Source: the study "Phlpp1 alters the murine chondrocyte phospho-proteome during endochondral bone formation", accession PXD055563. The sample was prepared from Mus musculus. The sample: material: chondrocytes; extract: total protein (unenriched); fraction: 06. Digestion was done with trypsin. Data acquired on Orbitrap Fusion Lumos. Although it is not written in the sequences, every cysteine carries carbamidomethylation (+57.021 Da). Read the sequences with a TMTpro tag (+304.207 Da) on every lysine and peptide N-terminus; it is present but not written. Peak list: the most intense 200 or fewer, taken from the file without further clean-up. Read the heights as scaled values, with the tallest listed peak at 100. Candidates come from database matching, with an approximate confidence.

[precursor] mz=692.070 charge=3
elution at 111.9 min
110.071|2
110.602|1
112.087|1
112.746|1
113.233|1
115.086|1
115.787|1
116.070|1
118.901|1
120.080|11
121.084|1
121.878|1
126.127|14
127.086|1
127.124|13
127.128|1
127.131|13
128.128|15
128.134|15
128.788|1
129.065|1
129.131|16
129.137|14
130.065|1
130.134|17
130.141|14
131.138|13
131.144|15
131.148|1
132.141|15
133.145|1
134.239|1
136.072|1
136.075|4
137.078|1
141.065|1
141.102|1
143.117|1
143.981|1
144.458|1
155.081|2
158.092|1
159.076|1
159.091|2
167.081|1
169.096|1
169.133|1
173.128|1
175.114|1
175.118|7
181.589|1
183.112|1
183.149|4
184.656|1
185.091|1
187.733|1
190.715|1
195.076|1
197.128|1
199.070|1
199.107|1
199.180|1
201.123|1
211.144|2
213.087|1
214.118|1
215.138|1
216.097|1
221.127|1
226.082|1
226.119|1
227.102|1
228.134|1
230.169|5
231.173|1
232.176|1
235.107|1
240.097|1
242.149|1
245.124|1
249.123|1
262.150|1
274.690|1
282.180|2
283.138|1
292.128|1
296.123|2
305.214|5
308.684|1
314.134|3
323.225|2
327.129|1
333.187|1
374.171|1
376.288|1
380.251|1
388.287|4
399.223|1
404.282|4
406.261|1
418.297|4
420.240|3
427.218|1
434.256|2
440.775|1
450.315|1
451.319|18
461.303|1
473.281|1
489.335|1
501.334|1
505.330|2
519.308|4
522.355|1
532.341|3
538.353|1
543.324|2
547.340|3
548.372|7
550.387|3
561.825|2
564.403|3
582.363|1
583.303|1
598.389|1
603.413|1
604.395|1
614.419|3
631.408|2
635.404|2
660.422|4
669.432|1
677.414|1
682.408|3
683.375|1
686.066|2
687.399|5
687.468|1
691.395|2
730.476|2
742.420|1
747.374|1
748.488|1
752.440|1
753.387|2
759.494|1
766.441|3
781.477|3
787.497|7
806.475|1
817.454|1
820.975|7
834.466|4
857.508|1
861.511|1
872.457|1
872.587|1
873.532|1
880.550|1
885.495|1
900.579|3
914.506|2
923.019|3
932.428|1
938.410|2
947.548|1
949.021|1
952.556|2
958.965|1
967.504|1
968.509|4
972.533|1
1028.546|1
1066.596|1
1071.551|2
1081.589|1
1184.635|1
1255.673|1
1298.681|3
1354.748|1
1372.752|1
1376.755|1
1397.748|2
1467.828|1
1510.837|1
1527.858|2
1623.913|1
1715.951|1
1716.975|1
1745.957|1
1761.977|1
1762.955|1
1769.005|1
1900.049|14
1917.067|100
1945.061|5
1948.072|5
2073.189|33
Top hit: no peptide assigned
Neutral mass: 2073.188 Da